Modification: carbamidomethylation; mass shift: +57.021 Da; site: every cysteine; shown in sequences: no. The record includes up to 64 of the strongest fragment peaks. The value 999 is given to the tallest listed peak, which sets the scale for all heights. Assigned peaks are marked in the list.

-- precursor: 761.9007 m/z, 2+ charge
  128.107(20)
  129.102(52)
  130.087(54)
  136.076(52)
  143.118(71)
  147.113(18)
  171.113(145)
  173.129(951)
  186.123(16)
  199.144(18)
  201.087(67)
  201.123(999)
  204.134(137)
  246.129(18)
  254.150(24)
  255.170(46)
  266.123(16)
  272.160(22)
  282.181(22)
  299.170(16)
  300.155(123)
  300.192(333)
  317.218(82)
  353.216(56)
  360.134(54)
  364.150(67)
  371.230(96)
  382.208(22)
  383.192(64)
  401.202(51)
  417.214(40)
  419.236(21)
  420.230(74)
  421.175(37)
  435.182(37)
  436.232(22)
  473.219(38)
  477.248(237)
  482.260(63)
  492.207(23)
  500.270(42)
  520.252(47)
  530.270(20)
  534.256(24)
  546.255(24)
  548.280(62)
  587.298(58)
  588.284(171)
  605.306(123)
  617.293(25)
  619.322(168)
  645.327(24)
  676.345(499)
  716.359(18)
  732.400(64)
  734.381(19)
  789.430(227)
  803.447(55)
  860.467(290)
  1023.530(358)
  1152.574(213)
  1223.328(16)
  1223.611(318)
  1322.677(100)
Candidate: no confident match

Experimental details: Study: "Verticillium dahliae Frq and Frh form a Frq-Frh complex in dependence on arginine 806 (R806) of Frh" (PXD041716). The material is from Verticillium dahliae JR2. Sample details: strain: JR2; material: mycelium; medium: simulated xylem medium; time: 2 days; extract: GFP pull-down eluate. Protein digestion was performed with trypsin. MS used: Q Exactive HF. These are deconvoluted peaks, so an ion of higher charge, the precursor included, can appear at its 1+ m/z.